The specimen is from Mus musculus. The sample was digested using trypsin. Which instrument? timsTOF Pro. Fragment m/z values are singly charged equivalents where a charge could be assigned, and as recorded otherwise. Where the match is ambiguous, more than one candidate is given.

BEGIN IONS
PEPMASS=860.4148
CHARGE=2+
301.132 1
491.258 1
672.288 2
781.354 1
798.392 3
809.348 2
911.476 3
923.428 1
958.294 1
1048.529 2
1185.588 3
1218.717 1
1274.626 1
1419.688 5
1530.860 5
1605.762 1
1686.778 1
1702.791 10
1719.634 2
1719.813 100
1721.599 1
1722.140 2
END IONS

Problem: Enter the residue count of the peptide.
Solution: It has 13 residues.

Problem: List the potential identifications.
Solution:
1. NWFSHHLSNFQFR (confidence 99%)

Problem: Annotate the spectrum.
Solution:
301.132,b2
672.288,b5
781.354,y6-NH3
798.392,y6
809.348,b6
911.476,y7
1048.529,y8
1185.588,y9
1419.688,y11
1605.762,y12
1719.813,p

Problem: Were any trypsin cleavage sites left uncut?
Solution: There are none.